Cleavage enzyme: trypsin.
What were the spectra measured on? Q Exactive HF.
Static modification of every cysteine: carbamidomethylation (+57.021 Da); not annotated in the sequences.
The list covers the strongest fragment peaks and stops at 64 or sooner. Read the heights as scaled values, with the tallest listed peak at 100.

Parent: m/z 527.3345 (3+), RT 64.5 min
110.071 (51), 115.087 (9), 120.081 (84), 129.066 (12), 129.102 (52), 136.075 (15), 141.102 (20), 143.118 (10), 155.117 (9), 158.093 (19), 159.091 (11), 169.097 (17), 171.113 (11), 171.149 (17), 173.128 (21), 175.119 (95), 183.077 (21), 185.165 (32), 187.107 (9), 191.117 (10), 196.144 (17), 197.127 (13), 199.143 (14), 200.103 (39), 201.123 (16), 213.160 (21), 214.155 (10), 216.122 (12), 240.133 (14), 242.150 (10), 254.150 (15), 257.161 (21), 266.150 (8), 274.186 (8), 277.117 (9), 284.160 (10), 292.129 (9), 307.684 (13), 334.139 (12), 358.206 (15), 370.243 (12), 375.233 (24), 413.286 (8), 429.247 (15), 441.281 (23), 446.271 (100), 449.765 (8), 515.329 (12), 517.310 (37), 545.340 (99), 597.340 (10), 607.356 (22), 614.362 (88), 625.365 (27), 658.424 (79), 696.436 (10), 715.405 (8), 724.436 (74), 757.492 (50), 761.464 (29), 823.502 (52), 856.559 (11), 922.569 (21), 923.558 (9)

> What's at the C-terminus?
The residue is arginine (R).

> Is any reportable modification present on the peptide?
No, none to report.

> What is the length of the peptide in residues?
16 residues.

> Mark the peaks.
y1 at 175.119, y2 at 274.186, y3 at 375.233, y4 at 446.271, y5 at 545.340, y6 at 658.424, y7 at 757.492, y8 at 856.559, b3 at 257.161, b4 at 370.243, b5 at 441.281, b7 at 625.365, b8 at 724.436, b9 at 823.502, b10 at 922.569, y1-NH3 at 158.093, y3-NH3 at 358.206, y4-NH3 at 429.247, b3-NH3 at 240.133, b3-H2O++ at 120.081, b7-H2O at 607.356, a5 at 413.286, a8 at 696.436, int(AG) at 129.066, int(AP-CO) at 141.102, int(GI-CO) at 143.118, int(AP) at 169.097, int(GI) at 171.113, int(VV-CO) at 171.149, int(TV-CO) at 173.128, int(VI-CO) at 185.165, int(SV) at 187.107, int(VV) at 199.143, int(TV) at 201.123, int(VI) at 213.160, int(AGI) at 242.150, int(PSV-H2O) at 266.150, int(PSV) at 284.160

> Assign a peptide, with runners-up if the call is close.
KAGIAPSVVVIVATVR (near certain)

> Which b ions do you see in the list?
b3, b4, b5, b7, b8, b9 and b10.

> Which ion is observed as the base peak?
You are looking at y4 at m/z 446.271, which corresponds to the last 4 residues (ATVR), charge 1+.

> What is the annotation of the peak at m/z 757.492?
m/z 757.492 is assigned as y7, that is, the last 7 residues (VIVATVR), charge 1+.